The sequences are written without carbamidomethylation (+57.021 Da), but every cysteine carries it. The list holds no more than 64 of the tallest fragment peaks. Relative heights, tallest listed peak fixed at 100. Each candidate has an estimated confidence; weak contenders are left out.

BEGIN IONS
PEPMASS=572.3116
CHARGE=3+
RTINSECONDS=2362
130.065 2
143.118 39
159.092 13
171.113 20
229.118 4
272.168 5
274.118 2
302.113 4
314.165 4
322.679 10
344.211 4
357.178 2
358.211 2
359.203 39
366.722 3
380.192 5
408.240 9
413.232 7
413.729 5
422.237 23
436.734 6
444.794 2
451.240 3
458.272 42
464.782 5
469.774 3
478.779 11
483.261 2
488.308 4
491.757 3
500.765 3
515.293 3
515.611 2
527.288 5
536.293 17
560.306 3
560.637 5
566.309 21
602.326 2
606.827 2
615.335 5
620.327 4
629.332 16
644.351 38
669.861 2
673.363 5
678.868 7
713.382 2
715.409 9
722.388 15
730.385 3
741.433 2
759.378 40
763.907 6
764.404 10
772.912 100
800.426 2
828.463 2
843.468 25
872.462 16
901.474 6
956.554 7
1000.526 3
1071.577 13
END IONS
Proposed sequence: GITSRSLQIDWVSPR 99%
Modifications: none; Theoretical neutral mass: 1713.9162 Da; Error: -1.9 ppm; Matched intensity: 90%; Cleavages seen: 10 of 14; Residues whose order the peaks leave open: G1-I2, T3-R5, P14-R15
Ions assigned:
* 272.168 = y(2)
* 359.203 = y(3)
* 458.272 = y(4)
* 644.351 = y(5)
* 322.679 = y(5)++
* 759.378 = y(6)
* 380.192 = y(6)++
* 872.462 = y(7)
* 436.734 = y(7)++
* 1000.526 = y(8)
* 500.765 = y(8)++
* 772.912 = y(13)++
* 515.611 = y(13)+++
* 171.113 = b(2)
* 515.293 = b(5)
* 602.326 = b(6)
* 715.409 = b(7)
* 358.211 = b(7)++
* 843.468 = b(8)
* 422.237 = b(8)++
* 956.554 = b(9)
* 478.779 = b(9)++
* 1071.577 = b(10)
* 536.293 = b(10)++
* 629.332 = b(11)++
* 678.868 = b(12)++
* 722.388 = b(13)++
* 314.165 = y(5)-NH3++
* 491.757 = y(8)-H2O++
* 763.907 = y(13)-H2O++
* 764.404 = y(13)-NH3++
* 413.232 = b(8)-H2O++
* 413.729 = b(8)-NH3++
* 469.774 = b(9)-H2O++
* 527.288 = b(10)-H2O++
* 620.327 = b(11)-H2O++
* 669.861 = b(12)-H2O++
* 713.382 = b(13)-H2O++
* 143.118 = a(2)
* 566.309 = parent-H2O+++
* 229.118 = internal-ID
* 274.118 = internal-DW-CO
* 302.113 = internal-DW
* 357.178 = internal-QID
* 159.092 = W immonium

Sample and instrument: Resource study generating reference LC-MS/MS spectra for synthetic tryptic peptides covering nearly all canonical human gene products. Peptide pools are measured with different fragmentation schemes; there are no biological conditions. MS2 fragmentation method: HCD. No biological sample was used; the peptides were synthesised.